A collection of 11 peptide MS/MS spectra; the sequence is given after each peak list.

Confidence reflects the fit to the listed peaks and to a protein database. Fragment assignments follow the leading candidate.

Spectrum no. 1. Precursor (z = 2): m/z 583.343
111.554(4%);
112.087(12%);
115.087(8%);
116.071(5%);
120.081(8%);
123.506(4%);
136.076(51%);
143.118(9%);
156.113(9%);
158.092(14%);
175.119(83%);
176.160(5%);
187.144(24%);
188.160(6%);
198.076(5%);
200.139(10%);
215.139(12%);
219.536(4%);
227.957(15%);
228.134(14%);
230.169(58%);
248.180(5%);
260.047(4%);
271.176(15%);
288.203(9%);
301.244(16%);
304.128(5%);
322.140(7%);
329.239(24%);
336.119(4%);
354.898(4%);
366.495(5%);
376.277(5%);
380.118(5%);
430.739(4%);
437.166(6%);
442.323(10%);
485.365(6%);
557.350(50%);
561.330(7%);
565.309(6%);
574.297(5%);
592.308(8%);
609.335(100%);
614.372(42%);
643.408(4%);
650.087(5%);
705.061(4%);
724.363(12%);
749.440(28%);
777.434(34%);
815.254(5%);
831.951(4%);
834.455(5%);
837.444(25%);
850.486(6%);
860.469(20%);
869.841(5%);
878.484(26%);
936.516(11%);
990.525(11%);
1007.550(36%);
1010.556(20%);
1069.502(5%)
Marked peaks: 175.119 -> y1; 288.203 -> y2; 609.335 -> y5; 724.363 -> y6; 837.444 -> y7; 329.239 -> b1; 442.323 -> b2; 557.350 -> b3; 614.372 -> b4; 777.434 -> b5; 878.484 -> b6; 158.092 -> y1-NH3; 271.176 -> y2-NH3; 592.308 -> y5-NH3; 860.469 -> b6-H2O; 301.244 -> a1; 749.440 -> a5; 850.486 -> a6; 187.144 -> TI-CO internal; 215.139 -> TI internal; 304.128 -> GYT-H2O internal; 322.140 -> GYT internal; 336.119 -> DGY internal; 437.166 -> DGYT internal; 112.087 -> immonium R-NH3; 136.076 -> immonium Y; 230.169 -> tag ion
Best candidate: [+229.1629]-VLDGYTIR
Confidence in the match: almost certain, 99%
Also possible: none found

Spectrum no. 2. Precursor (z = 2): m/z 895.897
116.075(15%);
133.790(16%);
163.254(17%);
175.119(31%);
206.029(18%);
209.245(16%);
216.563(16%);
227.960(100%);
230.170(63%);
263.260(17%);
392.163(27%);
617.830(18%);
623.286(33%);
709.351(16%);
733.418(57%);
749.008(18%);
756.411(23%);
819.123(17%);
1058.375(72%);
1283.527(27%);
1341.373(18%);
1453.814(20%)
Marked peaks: 175.119 -> y1; 733.418 -> y7; 1283.527 -> y11; 623.286 -> b3; 1058.375 -> b6; 230.170 -> tag ion
Best candidate: [+229.1629]-YDDC[+57.0215]C[+57.0215]DLSTVASR
Confidence in the match: highly likely, 90%
Also possible: none found

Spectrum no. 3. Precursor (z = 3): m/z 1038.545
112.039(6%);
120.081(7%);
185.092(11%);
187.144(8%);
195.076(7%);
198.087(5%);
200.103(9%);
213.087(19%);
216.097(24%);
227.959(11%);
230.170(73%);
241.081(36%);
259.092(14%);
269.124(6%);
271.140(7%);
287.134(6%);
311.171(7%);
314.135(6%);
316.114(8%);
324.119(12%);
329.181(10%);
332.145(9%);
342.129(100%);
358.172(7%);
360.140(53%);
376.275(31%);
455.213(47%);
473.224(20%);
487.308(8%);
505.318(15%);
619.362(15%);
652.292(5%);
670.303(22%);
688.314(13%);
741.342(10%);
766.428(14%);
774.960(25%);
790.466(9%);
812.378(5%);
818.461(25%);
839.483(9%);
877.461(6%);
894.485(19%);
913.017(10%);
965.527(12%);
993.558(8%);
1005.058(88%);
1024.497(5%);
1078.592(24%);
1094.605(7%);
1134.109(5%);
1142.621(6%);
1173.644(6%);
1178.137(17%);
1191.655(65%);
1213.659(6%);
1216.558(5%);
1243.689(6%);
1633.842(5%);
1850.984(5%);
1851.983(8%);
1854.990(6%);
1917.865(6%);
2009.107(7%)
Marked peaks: 376.275 -> y1; 505.318 -> y2; 619.362 -> y3; 766.428 -> y4; 894.485 -> y5; 993.558 -> y6; 1094.605 -> y7; 1191.655 -> y8; 774.960 -> y9 2+; 839.483 -> y10 2+; 913.017 -> y11 2+; 2009.107 -> y13; 1005.058 -> y13 2+; 1078.592 -> y14 2+; 1142.621 -> y15 2+; 1178.137 -> y16 2+; 1213.659 -> y17 2+; 259.092 -> b2; 360.140 -> b3; 473.224 -> b4; 688.314 -> b6; 487.308 -> y2-H2O; 877.461 -> y5-NH3; 1173.644 -> y8-H2O; 1134.109 -> y15-NH3 2+; 241.081 -> b2-H2O; 342.129 -> b3-H2O; 455.213 -> b4-H2O; 670.303 -> b6-H2O; 741.342 -> b7-H2O; 812.378 -> b8-H2O; 332.145 -> a3; 185.092 -> PS internal; 198.087 -> NT-H2O internal; 200.103 -> AQ internal; 216.097 -> NT internal; 269.124 -> NTA-H2O internal; 271.140 -> AAQ internal; 287.134 -> NTA internal; 311.171 -> TIN-H2O internal; 329.181 -> TIN internal; 358.172 -> NTAA internal; 818.461 -> PSFEK[+229.1629] internal; 120.081 -> immonium F; 230.170 -> tag ion
Best candidate: [+42.0106]-SETINTAAQFPSFEK[+229.1629]PTVQFNEK[+229.1629]
Confidence in the match: almost certain, 99%
Also possible: none found

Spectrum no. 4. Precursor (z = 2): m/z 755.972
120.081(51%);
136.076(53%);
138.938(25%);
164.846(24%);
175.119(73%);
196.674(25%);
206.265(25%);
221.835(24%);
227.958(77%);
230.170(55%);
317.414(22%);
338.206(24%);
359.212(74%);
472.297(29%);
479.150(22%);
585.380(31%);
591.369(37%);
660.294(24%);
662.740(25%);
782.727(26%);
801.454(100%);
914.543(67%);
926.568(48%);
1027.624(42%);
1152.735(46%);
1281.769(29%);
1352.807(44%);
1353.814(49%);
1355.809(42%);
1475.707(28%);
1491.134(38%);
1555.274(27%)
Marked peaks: 175.119 -> y1; 926.568 -> y8; 1152.735 -> y10; 359.212 -> b1; 472.297 -> b2; 585.380 -> b3; 801.454 -> b5; 914.543 -> b6; 1027.624 -> b7; 230.170 -> tag ion
Best candidate: [+229.1629]-EILSELLPLVR
Confidence in the match: almost certain, 99%
Also possible: none found

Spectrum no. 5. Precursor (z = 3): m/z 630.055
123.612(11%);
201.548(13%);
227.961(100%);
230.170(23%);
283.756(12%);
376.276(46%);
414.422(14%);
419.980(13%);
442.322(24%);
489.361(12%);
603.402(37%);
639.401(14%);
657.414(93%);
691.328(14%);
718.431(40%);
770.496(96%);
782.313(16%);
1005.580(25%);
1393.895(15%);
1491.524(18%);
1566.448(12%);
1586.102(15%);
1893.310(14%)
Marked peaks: 376.276 -> y1; 489.361 -> y2; 603.402 -> y3; 718.431 -> y4; 1005.580 -> y7; 442.322 -> b2; 657.414 -> b4; 770.496 -> b5; 639.401 -> b4-H2O; 230.170 -> tag ion
Best candidate: [+229.1629]-IVSQLISSLDNLK[+229.1629]
Confidence in the match: almost certain, 99%
Also possible: none found

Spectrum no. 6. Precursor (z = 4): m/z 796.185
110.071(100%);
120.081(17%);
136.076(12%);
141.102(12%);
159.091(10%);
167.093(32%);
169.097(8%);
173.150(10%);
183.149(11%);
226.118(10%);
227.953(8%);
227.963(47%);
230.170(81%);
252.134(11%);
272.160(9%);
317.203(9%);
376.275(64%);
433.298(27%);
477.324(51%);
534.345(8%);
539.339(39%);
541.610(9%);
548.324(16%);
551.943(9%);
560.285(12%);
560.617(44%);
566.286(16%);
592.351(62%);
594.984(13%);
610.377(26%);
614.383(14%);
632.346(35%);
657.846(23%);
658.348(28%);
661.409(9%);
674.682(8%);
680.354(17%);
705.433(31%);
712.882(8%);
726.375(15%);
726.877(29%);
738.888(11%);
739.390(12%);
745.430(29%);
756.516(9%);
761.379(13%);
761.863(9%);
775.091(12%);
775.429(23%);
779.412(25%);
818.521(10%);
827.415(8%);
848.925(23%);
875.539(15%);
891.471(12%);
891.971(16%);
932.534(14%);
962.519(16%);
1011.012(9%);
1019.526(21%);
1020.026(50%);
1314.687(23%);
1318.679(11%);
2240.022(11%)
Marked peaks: 376.275 -> y1; 477.324 -> y2; 592.351 -> y3; 705.433 -> y4; 818.521 -> y5; 875.539 -> y6; 614.383 -> b3; 1314.687 -> b10; 657.846 -> b10 2+; 726.375 -> b11 2+; 848.925 -> b14 2+; 566.286 -> b14 3+; 1019.526 -> b17 2+; 761.379 -> b12-NH3 2+; 1011.012 -> b17-NH3 2+; 272.160 -> TGI internal; 110.071 -> immonium H; 230.170 -> tag ion; 658.348 -> b10 2+ isotope; 1020.026 -> b17 2+ isotope
Best candidate: [+229.1629]-RIDAENGSIEHSTGILDPATGLIDTK[+229.1629]
Confidence in the match: highly likely, 90%
Also possible: none found

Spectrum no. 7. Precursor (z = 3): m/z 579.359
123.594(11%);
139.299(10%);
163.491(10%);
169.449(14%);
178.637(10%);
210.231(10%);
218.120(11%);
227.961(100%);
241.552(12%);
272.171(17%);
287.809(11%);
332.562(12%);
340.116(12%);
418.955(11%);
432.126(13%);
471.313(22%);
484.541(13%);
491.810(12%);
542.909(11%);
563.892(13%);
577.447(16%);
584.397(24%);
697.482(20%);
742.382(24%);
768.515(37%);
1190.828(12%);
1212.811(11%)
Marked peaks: 272.171 -> y2; 742.382 -> y7; 471.313 -> b2; 584.397 -> b3; 697.482 -> b4; 768.515 -> b5
Best candidate: [+229.1629]-LQLLALIANGVEPR
Confidence in the match: highly likely, 90%
Also possible: none found

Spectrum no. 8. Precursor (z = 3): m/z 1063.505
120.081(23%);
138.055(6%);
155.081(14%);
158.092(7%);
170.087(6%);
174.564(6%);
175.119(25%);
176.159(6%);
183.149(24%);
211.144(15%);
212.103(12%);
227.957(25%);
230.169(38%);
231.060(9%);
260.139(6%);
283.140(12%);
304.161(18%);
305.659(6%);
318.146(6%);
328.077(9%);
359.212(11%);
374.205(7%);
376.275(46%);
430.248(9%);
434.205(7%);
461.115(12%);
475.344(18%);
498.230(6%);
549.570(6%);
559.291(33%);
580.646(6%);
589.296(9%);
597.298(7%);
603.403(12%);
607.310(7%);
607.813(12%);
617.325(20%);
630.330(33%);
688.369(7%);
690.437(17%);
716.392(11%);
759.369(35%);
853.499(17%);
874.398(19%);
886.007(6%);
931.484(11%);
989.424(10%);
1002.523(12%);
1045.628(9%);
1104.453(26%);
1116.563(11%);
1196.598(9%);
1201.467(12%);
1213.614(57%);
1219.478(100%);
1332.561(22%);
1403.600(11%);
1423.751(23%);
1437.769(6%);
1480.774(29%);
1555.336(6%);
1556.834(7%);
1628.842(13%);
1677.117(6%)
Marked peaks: 175.119 -> y1; 304.161 -> y2; 617.325 -> y5; 716.392 -> y6; 931.484 -> y8; 1002.523 -> y9; 1116.563 -> y10; 1213.614 -> y11; 607.310 -> y11 2+; 1423.751 -> y13; 1480.774 -> y14; 359.212 -> b1; 430.248 -> b2; 559.291 -> b3; 630.330 -> b4; 759.369 -> b5; 874.398 -> b6; 989.424 -> b7; 1104.453 -> b8; 1219.478 -> b9; 1332.561 -> b10; 1403.600 -> b11; 158.092 -> y1-NH3; 1196.598 -> y11-NH3; 1201.467 -> b9-H2O; 155.081 -> GP internal; 183.149 -> PL-CO internal; 211.144 -> PL internal; 212.103 -> PN internal; 231.060 -> DD internal; 283.140 -> PNA internal; 461.115 -> DDDD internal; 498.230 -> PNASQ internal; 597.298 -> PNASQV internal; 120.081 -> immonium F; 230.169 -> tag ion
Best candidate: [+229.1629]-EAEAEDDDDLAGTFGPLPNASQVALEER
Confidence in the match: almost certain, 99%
Also possible: none found

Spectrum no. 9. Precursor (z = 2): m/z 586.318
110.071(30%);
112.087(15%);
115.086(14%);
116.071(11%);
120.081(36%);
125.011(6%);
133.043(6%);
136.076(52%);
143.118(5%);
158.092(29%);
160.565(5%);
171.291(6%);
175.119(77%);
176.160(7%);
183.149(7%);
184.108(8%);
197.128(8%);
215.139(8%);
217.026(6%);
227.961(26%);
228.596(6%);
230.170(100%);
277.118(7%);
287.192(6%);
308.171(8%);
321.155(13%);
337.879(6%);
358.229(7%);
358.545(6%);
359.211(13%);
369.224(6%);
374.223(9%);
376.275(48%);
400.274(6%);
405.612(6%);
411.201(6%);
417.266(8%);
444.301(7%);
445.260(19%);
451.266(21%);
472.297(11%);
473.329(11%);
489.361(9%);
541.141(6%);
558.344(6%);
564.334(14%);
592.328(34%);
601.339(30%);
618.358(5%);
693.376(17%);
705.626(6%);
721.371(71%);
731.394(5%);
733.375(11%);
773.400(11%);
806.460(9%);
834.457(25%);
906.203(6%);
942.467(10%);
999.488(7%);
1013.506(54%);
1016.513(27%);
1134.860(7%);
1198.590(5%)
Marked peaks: 175.119 -> y1; 451.266 -> y3; 287.192 -> b1; 374.223 -> b2; 445.260 -> b3; 592.328 -> b4; 721.371 -> b5; 834.457 -> b6; 158.092 -> y1-NH3; 321.155 -> y2-NH3; 417.266 -> a3; 564.334 -> a4; 693.376 -> a5; 806.460 -> a6; 112.087 -> immonium R-NH3; 120.081 -> immonium F; 136.076 -> immonium Y; 230.170 -> tag ion
Best candidate: [+229.1629]-GSAFELYR
Confidence in the match: almost certain, 99%
Also possible: none found

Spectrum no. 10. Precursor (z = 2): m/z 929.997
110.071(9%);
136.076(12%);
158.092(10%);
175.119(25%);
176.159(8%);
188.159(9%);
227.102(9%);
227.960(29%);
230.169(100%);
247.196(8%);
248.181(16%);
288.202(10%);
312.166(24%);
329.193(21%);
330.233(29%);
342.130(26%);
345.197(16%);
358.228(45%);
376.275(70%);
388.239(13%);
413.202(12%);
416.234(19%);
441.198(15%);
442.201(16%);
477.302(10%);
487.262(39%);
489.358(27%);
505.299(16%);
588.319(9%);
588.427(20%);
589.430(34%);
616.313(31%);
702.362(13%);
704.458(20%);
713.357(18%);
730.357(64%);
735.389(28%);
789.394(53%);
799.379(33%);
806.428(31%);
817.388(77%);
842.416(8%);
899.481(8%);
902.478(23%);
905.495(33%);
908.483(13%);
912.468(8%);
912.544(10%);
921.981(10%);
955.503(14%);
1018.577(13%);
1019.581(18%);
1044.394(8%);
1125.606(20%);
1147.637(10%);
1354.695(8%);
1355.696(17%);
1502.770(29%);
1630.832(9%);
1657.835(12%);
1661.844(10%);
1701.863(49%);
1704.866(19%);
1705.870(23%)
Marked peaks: 175.119 -> y1; 329.193 -> y3; 487.262 -> y5; 713.357 -> y7; 1354.695 -> y13; 358.228 -> b1; 505.299 -> b2; 735.389 -> b4; 806.428 -> b5; 905.495 -> b6; 1018.577 -> b7; 158.092 -> y1-NH3; 312.166 -> y3-NH3; 789.394 -> b5-NH3; 1355.696 -> b10-NH3; 330.233 -> a1; 477.302 -> a2; 230.169 -> tag ion
Best candidate: [+229.1629]-QFTEAVLQPEGTPGR
Confidence in the match: almost certain, 99%
Also possible: none found

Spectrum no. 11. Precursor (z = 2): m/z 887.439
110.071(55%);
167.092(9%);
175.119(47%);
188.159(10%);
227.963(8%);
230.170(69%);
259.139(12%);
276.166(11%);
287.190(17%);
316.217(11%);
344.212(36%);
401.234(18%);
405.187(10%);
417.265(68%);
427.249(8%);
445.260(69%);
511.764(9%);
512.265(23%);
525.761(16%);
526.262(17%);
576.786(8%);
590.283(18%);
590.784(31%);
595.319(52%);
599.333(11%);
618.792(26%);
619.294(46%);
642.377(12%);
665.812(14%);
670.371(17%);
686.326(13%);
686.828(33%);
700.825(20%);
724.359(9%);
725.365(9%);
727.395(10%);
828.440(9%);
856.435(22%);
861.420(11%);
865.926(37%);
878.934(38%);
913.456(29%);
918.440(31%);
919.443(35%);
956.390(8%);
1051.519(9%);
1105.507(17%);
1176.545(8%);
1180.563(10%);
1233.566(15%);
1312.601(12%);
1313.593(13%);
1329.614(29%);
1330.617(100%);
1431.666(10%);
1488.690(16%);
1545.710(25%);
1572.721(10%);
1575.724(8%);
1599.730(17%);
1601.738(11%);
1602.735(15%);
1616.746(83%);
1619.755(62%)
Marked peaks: 175.119 -> y1; 276.166 -> y2; 595.319 -> y5; 724.359 -> y6; 861.420 -> y7; 918.440 -> y8; 1329.614 -> y13; 287.190 -> b1; 344.212 -> b2; 445.260 -> b3; 599.333 -> b5; 670.371 -> b6; 727.395 -> b7; 856.435 -> b8; 913.456 -> b9; 525.761 -> b10 2+; 590.283 -> b11 2+; 618.792 -> b12 2+; 259.139 -> y2-NH3; 427.249 -> b3-H2O; 316.217 -> a2; 417.265 -> a3; 642.377 -> a6; 828.440 -> a8; 110.071 -> immonium H; 230.170 -> tag ion; 526.262 -> b10 2+ isotope; 919.443 -> y8 isotope
Best candidate: [+229.1629]-GGTPGAGEGHEGYVTR
Confidence in the match: almost certain, 99%
Also possible: none found

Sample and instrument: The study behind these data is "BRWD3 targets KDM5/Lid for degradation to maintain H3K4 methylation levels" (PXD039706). Sample source (organism): Drosophila melanogaster. 18-24 h embryos lysed in NP40 buffer; anti-HA magnetic bead IP; methanol/chloroform precipitation, trypsin digestion, TMT10plex labelling, pooled; MudPIT (C18/SCX) nanoLC-MS/MS with data-dependent HCD on Orbitrap. Sample details: material: embryos; time: 18-24 h after egg laying; extract: anti-HA immunoprecipitation; mixed conditions: BRWD3-HA IP and Oregon-R control IP, 3 replicates each. Proteolysis was carried out with trypsin. Instrument = Orbitrap Fusion; fragmentation = HCD.